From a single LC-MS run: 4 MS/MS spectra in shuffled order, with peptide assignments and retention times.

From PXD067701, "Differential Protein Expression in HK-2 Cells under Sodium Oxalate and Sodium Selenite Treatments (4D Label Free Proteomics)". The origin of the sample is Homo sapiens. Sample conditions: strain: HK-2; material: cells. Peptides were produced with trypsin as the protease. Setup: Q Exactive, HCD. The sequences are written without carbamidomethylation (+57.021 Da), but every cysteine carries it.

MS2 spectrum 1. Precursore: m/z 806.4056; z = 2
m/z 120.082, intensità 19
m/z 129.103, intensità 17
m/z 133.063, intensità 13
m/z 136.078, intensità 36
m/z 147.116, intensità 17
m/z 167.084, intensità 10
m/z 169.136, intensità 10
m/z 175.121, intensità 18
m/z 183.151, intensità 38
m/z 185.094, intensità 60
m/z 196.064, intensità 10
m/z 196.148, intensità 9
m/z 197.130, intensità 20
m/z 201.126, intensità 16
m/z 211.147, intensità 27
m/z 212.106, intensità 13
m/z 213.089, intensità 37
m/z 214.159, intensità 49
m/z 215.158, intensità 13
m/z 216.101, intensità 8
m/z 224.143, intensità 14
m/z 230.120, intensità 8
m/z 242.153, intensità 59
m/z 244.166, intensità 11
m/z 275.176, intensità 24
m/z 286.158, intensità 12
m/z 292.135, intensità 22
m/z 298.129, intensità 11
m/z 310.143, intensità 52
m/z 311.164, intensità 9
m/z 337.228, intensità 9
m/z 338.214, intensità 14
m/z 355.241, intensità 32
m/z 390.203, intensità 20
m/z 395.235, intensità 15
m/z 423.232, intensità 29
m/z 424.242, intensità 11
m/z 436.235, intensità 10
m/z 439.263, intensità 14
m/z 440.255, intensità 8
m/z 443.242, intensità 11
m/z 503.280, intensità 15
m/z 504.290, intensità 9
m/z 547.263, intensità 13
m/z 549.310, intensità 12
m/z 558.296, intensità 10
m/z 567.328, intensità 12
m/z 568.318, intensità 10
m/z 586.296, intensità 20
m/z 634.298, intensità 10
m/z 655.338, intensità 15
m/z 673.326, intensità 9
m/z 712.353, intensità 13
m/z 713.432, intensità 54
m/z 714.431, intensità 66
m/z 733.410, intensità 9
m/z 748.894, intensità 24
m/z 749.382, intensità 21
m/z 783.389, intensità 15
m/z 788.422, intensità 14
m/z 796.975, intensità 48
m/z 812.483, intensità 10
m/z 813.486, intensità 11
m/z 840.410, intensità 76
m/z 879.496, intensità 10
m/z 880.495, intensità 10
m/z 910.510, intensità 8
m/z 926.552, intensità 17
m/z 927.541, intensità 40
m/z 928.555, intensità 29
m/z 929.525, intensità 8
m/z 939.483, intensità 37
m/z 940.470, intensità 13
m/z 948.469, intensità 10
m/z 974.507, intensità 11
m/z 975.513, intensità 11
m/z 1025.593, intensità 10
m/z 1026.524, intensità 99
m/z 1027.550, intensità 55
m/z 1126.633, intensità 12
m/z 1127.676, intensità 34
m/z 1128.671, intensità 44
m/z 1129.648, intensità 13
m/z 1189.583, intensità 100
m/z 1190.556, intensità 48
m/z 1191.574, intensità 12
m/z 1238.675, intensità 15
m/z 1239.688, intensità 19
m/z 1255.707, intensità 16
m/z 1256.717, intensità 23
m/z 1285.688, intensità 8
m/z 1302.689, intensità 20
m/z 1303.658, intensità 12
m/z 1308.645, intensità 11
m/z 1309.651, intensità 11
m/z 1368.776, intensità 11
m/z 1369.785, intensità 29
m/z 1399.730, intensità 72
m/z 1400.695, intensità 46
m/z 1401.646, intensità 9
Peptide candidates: {"DPPIYSVGAFENFR": 0.99}
Labelled peaks: 1189.58 y10; 1026.52 y9; 840.41 y7; 1399.73 y12; 185.09 a2; 310.14 b3; 213.09 b2; 939.48 y8; 136.08 Y immonium; 423.23 b4; 748.89 y13++; 292.14 b3-H2O; 586.30 b5; 120.08 F immonium; 175.12 y1; 395.24 a4; 783.39 y6; 712.35 y5; 547.26 y4-H2O; 436.24 y3; 558.30 a5; 673.33 b6
Apparently also in the isolation window: QLLQTVNVPIIDGAK/2 at m/z 804.98, with 147.12 y1; 242.15 b2; 275.18 y3; 355.24 b3; 390.20 y4; 713.43 y7
RT: 94.1 min

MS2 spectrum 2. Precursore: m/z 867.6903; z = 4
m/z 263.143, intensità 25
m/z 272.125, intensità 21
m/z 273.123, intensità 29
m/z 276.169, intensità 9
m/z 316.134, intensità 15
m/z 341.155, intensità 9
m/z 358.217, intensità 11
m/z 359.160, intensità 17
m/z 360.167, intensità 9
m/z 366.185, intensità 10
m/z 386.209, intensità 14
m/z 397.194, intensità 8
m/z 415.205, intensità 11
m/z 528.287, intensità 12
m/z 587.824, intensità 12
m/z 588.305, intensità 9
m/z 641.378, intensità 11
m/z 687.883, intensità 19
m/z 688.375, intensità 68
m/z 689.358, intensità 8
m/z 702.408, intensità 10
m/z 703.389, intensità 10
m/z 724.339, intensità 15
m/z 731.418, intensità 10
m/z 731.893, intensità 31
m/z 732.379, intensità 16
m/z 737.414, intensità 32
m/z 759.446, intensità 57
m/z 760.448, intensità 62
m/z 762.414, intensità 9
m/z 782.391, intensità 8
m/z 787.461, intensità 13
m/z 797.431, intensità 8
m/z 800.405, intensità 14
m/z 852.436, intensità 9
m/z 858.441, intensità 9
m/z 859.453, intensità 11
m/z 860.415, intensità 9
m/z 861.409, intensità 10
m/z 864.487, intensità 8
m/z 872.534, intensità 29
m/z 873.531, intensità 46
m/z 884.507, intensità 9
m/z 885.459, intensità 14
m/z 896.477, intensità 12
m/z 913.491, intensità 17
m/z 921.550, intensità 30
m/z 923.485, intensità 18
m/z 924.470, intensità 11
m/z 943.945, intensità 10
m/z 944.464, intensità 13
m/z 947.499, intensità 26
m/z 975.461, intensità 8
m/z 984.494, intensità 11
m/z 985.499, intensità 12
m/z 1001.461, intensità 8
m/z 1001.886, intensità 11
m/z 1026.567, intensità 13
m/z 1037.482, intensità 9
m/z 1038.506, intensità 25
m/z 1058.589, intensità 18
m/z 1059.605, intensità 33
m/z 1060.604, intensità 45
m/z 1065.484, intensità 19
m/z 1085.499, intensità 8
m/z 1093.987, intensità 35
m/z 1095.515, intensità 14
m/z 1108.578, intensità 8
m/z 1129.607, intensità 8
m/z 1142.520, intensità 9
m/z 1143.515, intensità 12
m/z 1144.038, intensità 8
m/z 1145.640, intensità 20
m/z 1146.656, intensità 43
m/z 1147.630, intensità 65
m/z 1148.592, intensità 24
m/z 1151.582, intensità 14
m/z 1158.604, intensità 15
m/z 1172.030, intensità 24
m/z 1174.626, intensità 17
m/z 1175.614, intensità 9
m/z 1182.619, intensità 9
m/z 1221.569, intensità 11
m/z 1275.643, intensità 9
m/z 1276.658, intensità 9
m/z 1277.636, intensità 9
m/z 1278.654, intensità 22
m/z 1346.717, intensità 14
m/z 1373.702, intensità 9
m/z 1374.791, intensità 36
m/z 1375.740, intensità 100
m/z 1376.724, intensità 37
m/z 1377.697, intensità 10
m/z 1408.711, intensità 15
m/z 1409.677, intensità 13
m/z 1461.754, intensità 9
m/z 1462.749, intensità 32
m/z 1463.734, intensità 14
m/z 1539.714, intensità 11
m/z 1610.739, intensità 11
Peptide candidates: {"ASNLPMSVIIVGVGGADFEAMEQLDADGGPLHTR": 0.99}
Labelled peaks: 1093.99 y21++; 737.41 y7; 273.12 b3; 1038.51 y10; 1172.03 y23++; 1065.48 y20++; 923.49 y9; 913.49 b9; 1408.71 y13; 800.41 b8; 1151.58 y11; 386.21 b4; 1026.57 b10; 1143.52 y22++; 896.48 b9-NH3; 1610.74 y15; 1539.71 y14; 1221.57 y24++; 861.41 y16-H2O++; 943.95 y17++; 852.44 y8; 276.17 y2; 782.39 b8-H2O; 1085.50 y21-NH3++; 1001.46 y18++
RT: 141.0 min

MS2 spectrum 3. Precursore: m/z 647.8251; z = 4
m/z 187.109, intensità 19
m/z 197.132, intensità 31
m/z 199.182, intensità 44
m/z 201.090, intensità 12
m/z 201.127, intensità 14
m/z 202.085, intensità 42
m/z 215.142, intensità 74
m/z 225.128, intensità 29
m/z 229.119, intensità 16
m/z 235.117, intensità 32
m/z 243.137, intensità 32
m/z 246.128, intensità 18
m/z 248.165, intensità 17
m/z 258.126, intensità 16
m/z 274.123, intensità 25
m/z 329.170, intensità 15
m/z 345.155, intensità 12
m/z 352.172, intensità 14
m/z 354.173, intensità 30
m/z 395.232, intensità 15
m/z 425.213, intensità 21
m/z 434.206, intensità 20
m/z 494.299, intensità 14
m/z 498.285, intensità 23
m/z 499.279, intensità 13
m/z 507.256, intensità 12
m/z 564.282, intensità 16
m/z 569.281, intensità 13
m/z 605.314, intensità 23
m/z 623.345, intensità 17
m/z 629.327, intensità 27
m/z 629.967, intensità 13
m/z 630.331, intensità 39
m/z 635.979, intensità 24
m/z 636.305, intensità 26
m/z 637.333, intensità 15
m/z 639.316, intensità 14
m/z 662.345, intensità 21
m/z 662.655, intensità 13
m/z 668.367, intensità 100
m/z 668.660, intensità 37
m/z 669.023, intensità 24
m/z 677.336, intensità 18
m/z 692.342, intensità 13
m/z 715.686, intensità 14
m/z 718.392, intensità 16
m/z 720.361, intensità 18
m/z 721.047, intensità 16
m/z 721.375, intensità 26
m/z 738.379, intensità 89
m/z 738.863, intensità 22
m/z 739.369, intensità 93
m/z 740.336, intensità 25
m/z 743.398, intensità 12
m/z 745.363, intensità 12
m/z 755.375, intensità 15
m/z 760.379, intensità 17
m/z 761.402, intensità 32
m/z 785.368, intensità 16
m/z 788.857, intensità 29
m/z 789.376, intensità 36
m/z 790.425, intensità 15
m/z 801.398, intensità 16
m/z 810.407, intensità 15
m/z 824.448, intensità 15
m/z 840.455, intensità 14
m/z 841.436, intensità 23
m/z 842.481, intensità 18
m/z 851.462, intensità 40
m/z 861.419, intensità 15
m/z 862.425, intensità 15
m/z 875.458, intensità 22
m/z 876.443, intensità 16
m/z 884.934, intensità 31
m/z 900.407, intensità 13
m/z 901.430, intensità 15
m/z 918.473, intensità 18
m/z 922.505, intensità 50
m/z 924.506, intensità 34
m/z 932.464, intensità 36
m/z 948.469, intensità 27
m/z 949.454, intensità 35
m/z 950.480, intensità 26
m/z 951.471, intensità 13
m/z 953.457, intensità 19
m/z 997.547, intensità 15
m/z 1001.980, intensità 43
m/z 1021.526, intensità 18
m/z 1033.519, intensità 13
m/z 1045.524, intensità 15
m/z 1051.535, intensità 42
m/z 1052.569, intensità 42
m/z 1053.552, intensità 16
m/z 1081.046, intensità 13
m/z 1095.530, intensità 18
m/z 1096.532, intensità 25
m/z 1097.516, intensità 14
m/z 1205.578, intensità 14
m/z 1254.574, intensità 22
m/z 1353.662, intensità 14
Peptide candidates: {"VSWAAAPHSIESFCLGHTEFVSR": 0.99}
Labelled peaks: 739.37 y20+++; 738.38 y6; 1001.98 y17++; 932.46 y8; 884.93 y15++; 635.98 y16+++; 875.46 y7; 953.46 y16++; 187.11 b2; 720.36 y6-H2O; 801.40 y21+++; 637.33 y5; 715.69 y19+++; 1205.58 y10; 692.34 b13++
Apparently also in the isolation window: ELEALDEVFTK/2 at m/z 647.34, with 243.14 b2; 248.17 y2; 395.23 y3; 494.30 y4; 623.35 y5; 851.46 y7; 1051.54 y9
RT: 76.0 min

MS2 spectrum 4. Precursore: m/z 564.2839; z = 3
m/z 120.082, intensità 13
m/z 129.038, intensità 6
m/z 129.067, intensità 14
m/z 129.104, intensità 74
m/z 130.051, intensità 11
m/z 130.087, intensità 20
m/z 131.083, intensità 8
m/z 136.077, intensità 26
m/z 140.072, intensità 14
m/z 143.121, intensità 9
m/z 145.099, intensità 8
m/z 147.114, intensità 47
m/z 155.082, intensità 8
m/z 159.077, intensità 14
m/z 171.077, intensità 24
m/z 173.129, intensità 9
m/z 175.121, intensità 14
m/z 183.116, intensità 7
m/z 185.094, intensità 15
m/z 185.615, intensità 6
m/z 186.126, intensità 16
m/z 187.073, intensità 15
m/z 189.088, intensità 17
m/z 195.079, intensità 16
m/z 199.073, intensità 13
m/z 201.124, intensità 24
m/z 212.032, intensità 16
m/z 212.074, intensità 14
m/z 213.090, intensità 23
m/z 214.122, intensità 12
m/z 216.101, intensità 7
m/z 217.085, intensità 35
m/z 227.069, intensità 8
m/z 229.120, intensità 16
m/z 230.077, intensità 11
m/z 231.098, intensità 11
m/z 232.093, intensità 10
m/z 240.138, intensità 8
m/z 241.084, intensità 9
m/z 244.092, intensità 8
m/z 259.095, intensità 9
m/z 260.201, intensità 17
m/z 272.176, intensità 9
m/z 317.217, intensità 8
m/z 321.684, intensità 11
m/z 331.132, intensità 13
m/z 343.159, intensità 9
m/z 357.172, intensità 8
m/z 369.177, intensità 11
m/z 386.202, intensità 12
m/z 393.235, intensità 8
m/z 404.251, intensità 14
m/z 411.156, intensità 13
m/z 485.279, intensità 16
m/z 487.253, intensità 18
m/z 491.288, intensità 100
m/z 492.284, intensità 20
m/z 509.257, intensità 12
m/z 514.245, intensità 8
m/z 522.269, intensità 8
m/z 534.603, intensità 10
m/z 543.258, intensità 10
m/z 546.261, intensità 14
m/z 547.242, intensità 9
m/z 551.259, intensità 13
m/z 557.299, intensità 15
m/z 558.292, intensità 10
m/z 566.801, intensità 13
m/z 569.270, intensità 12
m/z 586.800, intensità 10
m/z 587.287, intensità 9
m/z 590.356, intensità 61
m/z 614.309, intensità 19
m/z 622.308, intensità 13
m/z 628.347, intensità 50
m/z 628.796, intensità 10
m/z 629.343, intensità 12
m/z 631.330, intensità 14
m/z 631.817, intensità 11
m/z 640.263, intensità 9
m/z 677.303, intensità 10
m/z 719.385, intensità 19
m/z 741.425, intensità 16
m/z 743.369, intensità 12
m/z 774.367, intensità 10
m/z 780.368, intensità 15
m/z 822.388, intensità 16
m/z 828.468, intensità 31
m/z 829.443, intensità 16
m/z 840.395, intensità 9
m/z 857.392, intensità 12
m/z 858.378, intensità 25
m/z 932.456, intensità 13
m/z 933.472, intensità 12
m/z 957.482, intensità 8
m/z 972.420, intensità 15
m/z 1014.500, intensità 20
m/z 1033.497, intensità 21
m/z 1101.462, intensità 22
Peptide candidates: {"KEQVEEDNEVSSGLK": 0.99}
Labelled peaks: 491.29 y5; 129.10 y1-H2O; 590.36 y6; 147.11 y1; 858.38 b7; 1101.46 b9; 130.09 y1-NH3; 719.39 y7; 614.31 b5; 260.20 y2; 485.28 b4; 972.42 b8; 185.09 b3-NH3++; 404.25 y4; 743.37 b6; 386.20 b3; 369.18 b3-NH3; 232.09 int. SSG; 343.16 int. NEV; 317.22 y3; 240.14 b2-H2O
RT: 17.1 min